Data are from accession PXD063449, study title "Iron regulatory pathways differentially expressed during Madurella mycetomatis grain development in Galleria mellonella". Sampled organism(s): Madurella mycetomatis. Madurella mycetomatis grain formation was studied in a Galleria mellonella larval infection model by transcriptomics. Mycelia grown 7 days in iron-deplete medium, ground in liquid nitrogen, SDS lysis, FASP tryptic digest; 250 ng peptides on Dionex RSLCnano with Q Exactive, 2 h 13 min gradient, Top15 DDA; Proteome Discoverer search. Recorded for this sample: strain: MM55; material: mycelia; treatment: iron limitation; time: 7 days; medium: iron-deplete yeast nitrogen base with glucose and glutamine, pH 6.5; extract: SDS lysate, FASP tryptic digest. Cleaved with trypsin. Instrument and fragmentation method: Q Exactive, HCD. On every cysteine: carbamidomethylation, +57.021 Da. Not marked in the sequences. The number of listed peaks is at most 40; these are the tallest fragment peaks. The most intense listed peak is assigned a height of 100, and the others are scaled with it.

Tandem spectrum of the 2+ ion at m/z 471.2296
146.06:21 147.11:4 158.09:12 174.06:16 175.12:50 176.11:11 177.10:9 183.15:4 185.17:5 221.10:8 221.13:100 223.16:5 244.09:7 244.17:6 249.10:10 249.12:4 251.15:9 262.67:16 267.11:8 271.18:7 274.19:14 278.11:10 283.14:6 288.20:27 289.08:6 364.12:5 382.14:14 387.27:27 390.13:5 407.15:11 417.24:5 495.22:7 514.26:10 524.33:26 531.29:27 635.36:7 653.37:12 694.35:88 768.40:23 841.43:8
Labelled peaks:
* 175.12 = y1+ +R
* 274.19 = y2+ +V
* 387.27 = y3+ +L
* 524.33 = y4+ +H
* 262.67 = y4++
* 653.37 = y5+ +E
* 768.40 = y6+ +D
* 174.06 = b1+ +[Acetyl]-M
* 289.08 = b2+ +D
* 158.09 = y1-NH3+
* 635.36 = y5-H2O+
* 146.06 = a1+
* 390.13 = a3+
* 364.12 = int DEH-H2O
* 382.14 = int DEH
* 495.22 = int DEHL
Assignment: [Acetyl]-MDEHLVR
Probability: 99%
Molecular formula: C39H64N12O13S
Error: +1.1 ppm
Cleavages seen: 6 of 6
Source protein: Importin subunit beta-5 (MMYC01_201569, A0A175WBV6)
Species: Madurella mycetomatis
Observed mass: 940.445 Da
Residues the ladder does not order: none